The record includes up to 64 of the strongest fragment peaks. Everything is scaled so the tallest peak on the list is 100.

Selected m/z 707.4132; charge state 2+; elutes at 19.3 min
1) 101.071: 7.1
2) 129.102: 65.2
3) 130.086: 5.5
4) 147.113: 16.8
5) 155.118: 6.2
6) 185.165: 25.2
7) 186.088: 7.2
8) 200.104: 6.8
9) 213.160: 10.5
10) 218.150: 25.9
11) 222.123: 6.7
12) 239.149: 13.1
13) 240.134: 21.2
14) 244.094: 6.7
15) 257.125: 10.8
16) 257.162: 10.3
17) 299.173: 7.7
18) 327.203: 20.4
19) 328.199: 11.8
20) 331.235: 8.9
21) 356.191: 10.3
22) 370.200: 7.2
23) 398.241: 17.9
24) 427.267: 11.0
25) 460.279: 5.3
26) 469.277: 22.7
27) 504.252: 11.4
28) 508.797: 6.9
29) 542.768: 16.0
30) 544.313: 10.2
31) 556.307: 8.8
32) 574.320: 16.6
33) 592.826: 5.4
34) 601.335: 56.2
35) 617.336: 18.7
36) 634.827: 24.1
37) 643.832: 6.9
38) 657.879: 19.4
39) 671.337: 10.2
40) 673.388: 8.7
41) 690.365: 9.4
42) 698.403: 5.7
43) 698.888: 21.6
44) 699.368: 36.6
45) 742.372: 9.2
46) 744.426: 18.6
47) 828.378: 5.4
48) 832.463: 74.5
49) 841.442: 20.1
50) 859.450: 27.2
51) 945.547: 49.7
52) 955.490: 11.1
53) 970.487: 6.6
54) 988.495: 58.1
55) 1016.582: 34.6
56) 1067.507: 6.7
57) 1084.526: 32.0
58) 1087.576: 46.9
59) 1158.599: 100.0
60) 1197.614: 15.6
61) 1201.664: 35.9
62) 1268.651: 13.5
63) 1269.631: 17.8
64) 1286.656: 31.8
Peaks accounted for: 504.252 [y5], 617.336 [y6], 832.463 [y8], 945.547 [y9], 1016.582 [y10], 508.797 [y10++], 544.313 [y11++], 1201.664 [y12], 601.335 [y12++], 657.879 [y13++], 213.160 [b2], 327.203 [b3], 398.241 [b4], 469.277 [b5], 592.826 [y12-NH3++], 185.165 [a2], 698.403 [parent-H2O++], 257.125 [internal NAA], 299.173 [internal INA]
Candidate: VINAAISKLNSAGR
Assignment confidence: 99%
PTMs: none
Calculated mass: 1412.8100 Da
Mass error: +1.3 ppm
Cleavages seen: 8 of 13
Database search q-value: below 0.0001
Source protein: Uncharacterized protein (Amuc_1910, B2UNK8)
Location: 50-63
Order not shown by the fragments: S7-K8, N10-R14
Probable second peptide in the scan: KQAVEDAVNEIAK (2+, m/z 707.88): 147.113 [y1], 218.150 [y2], 257.162 [b2], 328.199 [b3], 331.235 [y3], 427.267 [b4], 460.279 [y4], 556.307 [b5], 574.320 [y5], 671.337 [b6], 673.388 [y6], 742.372 [b7], 744.426 [y7], 841.442 [b8], 859.450 [y8], 955.490 [b9], 988.495 [y9], 1084.526 [b10], 1158.599 [y11], 1197.614 [b11], 1268.651 [b12], 1286.656 [y12]

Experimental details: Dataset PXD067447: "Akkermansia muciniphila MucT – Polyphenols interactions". The sample was obtained from Akkermansia muciniphila ATCC BAA-835. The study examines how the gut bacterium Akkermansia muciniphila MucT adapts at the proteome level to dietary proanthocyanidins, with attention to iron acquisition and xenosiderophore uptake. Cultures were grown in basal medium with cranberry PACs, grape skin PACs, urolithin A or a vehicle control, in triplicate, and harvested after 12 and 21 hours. Sample conditions: strain: MucT (ATCC BAA-835); material: cells; medium: basal medium; treatment: vehicle control; time: 12 h. Digestion was done with trypsin. The measurements used Orbitrap Exploris 480 as the mass spectrometer and HCD for fragmentation.